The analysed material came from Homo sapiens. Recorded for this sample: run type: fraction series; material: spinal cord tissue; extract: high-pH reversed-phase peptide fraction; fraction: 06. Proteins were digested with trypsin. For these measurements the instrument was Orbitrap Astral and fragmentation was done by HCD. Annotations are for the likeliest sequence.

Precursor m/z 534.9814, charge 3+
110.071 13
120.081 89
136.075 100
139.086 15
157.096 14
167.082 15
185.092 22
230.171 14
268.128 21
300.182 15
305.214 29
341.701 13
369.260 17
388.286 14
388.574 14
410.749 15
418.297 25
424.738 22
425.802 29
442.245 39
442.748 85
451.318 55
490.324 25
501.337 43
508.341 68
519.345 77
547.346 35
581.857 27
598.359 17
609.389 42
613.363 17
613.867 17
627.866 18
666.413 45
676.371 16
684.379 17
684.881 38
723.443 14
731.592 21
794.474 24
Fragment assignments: 451.318 = y1 +K[TMTpro] | 508.341 = y2 +G | 609.389 = y3 +T | 418.297 = b1 +[TMTpro]-L | 519.345 = b2 +T | 666.413 = b3 +F | 794.474 = b4 +Q | 501.337 = b2-H2O | 120.081 = immonium F | 305.214 = tag ion
Proposed peptide: [TMTpro]-LTFQEATGK[TMTpro] 99%
Modifications: a TMTpro tag on the N-terminus and a TMTpro tag on K9
Calculated mass: 1601.9274 Da
Precursor mass error: -3.1 ppm
Protein match: Cytosolic non-specific dipeptidase (CNDP2, Q96KP4)
Neutral mass: 1601.922 Da
Peptide ends: one end was not made by the enzyme